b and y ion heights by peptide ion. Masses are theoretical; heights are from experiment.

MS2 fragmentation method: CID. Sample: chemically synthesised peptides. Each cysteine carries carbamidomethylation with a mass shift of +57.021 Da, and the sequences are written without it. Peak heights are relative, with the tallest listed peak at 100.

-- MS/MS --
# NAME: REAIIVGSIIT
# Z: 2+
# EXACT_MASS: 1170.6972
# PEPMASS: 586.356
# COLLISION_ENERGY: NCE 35
#mass/charge,intensity,Ion
233.150,8,y2
286.151,1,b2
292.182,1,b5^2
341.716,1,b6^2
346.234,1,y3
357.188,1,b3
370.227,1,b7^2
413.743,2,b8^2
433.266,1,y4
470.272,45,b4
470.285,45,b9^2
490.287,5,y5
526.827,100,b10^2
583.356,1,b5
682.425,13,b6
702.440,2,y7
739.446,1,b7
815.524,1,y8
826.478,6,b8
886.561,1,y9
939.562,40,b9
1015.603,1,y10
1052.646,1,b10

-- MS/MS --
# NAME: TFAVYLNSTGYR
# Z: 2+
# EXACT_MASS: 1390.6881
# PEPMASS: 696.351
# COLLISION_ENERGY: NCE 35
#mass/charge,intensity,Ion
249.123,14,b2
320.160,28,b3
338.182,6,y2
349.167,1,y6^2
395.204,19,y3
419.229,22,b4
487.241,7,y8^2
496.251,27,y4
572.293,15,y10^2
582.292,29,b5
583.283,49,y5
645.828,7,y11^2
809.419,13,b7
810.410,46,y7
896.451,19,b8
973.474,100,y8
997.499,10,b9
1054.520,3,b10
1072.542,24,y9
1143.579,30,y10
1217.584,5,b11

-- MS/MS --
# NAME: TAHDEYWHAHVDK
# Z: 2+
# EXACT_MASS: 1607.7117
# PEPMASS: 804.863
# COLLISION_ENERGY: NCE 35
#mass/charge,intensity,Ion
262.140,4,y2
310.151,6,b3
359.146,4,b6^2
361.208,9,y3
425.178,11,b4
446.725,1,y7^2
452.185,1,b7^2
498.267,13,y4
528.257,2,y8^2
554.221,7,b5
569.304,12,y5
624.763,14,b10^2
650.291,2,y10^2
674.297,9,b11^2
706.363,18,y6
717.284,12,b6
718.821,100,y11^2
731.810,46,b12^2
892.442,17,y7
903.363,17,b7
1040.422,17,b8
1055.506,12,y8
1111.459,26,b9
1184.548,20,y9
1248.518,12,b10
1299.575,14,y10
1347.587,11,b11
1436.634,3,y11
1462.613,3,b12